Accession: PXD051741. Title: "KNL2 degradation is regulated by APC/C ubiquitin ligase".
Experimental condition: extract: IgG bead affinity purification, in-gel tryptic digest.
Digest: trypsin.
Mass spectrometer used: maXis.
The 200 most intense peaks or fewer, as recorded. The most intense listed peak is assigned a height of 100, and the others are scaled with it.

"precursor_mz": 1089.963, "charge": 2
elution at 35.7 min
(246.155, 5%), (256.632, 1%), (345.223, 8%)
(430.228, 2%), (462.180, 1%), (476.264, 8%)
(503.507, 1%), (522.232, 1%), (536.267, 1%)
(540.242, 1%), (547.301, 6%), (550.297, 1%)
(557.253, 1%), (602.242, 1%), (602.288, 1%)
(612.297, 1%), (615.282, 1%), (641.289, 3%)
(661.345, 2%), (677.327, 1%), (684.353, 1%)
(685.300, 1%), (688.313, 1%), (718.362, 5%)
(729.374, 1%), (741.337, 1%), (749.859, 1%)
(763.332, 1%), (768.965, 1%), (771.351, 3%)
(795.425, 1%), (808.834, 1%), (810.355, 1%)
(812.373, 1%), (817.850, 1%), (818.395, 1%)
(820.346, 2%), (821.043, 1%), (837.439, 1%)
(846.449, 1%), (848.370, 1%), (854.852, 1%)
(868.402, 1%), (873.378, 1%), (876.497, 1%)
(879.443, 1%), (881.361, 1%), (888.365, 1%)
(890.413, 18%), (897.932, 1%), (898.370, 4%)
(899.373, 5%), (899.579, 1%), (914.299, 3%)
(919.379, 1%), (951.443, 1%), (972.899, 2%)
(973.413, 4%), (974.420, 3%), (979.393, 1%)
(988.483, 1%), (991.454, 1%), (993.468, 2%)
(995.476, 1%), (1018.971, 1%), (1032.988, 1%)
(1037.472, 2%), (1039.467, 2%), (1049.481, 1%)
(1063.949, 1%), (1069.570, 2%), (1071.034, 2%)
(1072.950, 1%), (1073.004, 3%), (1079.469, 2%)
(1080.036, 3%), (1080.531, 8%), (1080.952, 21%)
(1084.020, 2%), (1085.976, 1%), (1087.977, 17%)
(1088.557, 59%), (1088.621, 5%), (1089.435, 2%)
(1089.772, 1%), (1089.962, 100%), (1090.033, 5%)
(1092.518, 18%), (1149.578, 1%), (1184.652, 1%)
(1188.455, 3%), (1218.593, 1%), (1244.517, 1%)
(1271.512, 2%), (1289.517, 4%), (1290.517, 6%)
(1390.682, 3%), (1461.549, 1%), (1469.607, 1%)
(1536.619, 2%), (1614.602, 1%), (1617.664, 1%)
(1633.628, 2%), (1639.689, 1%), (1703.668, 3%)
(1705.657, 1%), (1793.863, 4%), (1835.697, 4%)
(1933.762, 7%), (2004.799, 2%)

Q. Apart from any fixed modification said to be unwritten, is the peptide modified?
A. Yes, specifically trioxidation on C11.

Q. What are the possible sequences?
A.
1) AYFSATSAHTC(+47.98)TGDGNAMVAR (90%)

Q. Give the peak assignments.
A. 246.155: y2 | 345.223: y3 | 476.264: y4 | 522.232: b5-H2O | 540.242: b5 | 547.301: y5 | 641.289: b6 | 661.345: y6 | 718.362: y7 | 820.346: y16²⁺ | 873.378: y9-NH3 | 890.413: y9 | 899.373: y18²⁺ | 972.899: y19²⁺ | 991.454: y10 | 1037.472: b10 | 1080.952: precursor-H2O²⁺ | 1089.962: precursor²⁺ | 1188.455: b11 | 1271.512: b12-H2O | 1289.517: b12 | 1290.517: b12 iso1 | 1461.549: b14 | 1614.602: b16-H2O | 1639.689: y16 | 1703.668: b17 | 1933.762: b19 | 2004.799: b20

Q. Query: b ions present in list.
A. b5, b6, b10, b11, b12, b14, b17, b19 and b20.

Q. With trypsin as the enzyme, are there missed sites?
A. Count: 0.

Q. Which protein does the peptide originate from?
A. Succinate dehydrogenase [ubiquinone] flavoprotein subunit 1, mitochondrial (SDH1-1, O82663), residues 251 to 271 (not unique: other genes encoding it, 3).